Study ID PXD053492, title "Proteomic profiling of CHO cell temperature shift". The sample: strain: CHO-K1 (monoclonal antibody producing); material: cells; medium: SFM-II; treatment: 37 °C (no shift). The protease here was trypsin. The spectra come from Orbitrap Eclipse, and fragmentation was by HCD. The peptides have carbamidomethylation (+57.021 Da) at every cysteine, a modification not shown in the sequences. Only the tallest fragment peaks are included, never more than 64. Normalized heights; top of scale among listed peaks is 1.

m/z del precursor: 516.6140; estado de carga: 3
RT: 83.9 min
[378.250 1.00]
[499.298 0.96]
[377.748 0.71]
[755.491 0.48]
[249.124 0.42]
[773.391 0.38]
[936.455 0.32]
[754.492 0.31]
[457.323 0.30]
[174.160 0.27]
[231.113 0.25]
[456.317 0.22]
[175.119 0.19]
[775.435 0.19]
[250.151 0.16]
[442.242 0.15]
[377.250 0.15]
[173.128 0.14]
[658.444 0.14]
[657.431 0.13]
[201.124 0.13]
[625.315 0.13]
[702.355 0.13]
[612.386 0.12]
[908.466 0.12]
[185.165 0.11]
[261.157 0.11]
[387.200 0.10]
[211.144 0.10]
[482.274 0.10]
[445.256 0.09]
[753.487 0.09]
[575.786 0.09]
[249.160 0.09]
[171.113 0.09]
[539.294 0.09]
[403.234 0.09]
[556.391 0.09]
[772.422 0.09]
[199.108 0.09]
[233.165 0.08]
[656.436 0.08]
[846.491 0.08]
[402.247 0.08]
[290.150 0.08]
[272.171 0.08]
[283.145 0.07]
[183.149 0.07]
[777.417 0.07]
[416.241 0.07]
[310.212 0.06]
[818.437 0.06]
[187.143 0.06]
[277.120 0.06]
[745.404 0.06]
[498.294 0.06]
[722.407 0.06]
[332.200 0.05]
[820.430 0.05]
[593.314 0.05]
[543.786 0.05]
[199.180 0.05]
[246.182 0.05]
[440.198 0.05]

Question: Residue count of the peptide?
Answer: 13 amino acid residues.

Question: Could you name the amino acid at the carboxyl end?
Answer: Arginine, written R.

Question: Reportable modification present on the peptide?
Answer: No modification to report.

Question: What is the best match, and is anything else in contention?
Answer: GRLDPYAYIPLNR
Estimated probability: 99%

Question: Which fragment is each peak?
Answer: y1 = 175.119, y4²⁺ = 250.151, b7²⁺ = 387.200, y3 = 402.247, b4 = 442.242, y4-NH3 = 482.274, y4 = 499.298, b5 = 539.294, y5 = 612.386, b6 = 702.355, b7 = 773.391, y6 = 775.435, y7 = 846.491, a8 = 908.466, b8 = 936.455

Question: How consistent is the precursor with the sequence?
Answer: Theoretical m/z = 516.6158, thus error = -3.5 ppm.

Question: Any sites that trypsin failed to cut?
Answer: Yes; the enzyme missed 1, after R2.